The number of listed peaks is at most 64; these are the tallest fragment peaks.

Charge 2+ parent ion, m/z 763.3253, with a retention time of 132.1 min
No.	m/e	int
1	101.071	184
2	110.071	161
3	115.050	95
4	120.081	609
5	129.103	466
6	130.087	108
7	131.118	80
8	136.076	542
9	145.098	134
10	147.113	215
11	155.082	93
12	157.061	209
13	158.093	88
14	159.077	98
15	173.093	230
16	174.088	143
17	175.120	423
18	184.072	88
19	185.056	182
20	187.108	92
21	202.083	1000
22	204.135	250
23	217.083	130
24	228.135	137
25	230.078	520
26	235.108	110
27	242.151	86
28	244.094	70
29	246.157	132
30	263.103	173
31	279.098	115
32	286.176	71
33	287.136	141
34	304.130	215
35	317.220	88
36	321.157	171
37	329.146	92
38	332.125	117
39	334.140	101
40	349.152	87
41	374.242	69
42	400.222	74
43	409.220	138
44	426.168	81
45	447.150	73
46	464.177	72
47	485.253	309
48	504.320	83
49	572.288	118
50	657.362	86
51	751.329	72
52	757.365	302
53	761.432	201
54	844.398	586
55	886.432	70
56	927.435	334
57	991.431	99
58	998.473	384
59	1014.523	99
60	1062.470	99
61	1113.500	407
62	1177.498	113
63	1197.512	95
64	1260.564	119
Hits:
#1 SNFDAM[Oxidation]SGQYYAR: 99%
Formula: C65H92N18O23S | Calculated monoisotopic mass: 1524.6303 Da | Backbone bonds with an ion: 10 of 12 | Measured neutral mass: 1524.636 Da | Residues the ladder does not order: S1-N2, G8-Q9
Assignments: 175.120: y1; 246.157: y2; 409.220: y3; 572.288: y4; 757.365: y6; 844.398: y7; 991.431: y8; 1062.470: y9; 1177.498: y10; 202.083: b2; 349.152: b3; 464.177: b4; 158.093: y1-17; 927.435: y8-64; 998.473: y9-64; 1113.500: y10-64; 1260.564: y11-64; 184.072: b2-18; 185.056: b2-17; 332.125: b3-17; 447.150: b4-17; 174.088: a2; 321.157: a3; 235.108: YA internal; 263.103: FD internal; 334.140: FDA internal; 101.071: imm(Q); 120.081: imm(F); 136.076: imm(Y)

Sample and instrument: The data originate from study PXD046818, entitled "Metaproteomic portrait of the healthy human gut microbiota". Re-analysis of ten public label-free fecal metaproteomics datasets from healthy adults across several countries, aiming to define core and variable gut microbial functions and taxon contributions to metabolic pathways. Results are rank-based or averaged across datasets because preparation and analytical methods differ. Recorded for this sample: organism: human gut metagenome; material: feces; clinical group: healthy. The digest was prepared with trypsin. MS/MS on orbitrap, fragmentation by HCD.